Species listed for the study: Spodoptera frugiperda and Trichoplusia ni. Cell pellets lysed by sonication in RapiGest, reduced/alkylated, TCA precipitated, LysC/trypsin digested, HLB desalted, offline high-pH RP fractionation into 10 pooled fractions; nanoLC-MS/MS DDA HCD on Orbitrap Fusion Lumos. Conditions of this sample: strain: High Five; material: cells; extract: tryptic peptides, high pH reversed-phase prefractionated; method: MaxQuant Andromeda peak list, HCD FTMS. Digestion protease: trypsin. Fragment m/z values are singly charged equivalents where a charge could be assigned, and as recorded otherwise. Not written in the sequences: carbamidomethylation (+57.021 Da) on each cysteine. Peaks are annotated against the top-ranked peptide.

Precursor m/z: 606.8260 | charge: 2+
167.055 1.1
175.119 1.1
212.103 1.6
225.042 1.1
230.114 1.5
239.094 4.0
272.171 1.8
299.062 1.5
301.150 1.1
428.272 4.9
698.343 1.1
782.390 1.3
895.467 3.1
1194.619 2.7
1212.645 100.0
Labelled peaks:
175.12,y1
212.10,b3-H2O
230.11,b3
272.17,y2
301.15,b4
428.27,y3
782.39,y6-NH3
895.47,y7-NH3
1212.65,prec
Leading candidate: ASAALQQDRPR
ID confidence: 90%
Modified residues: none
Theoretical neutral mass: 1211.6371 Da
Precursor error: +0.3 ppm
Intensity explained: 91%
Backbone bonds with an ion: 5 of 10
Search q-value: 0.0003
From protein: Talin-1 isoform X1 (LOC113499982, A0A7E5W6Y1)
Protein's organism: Trichoplusia ni
Measured neutral mass: 1211.637 Da
Order not fixed by the main ion series: A1-A3, L5-D8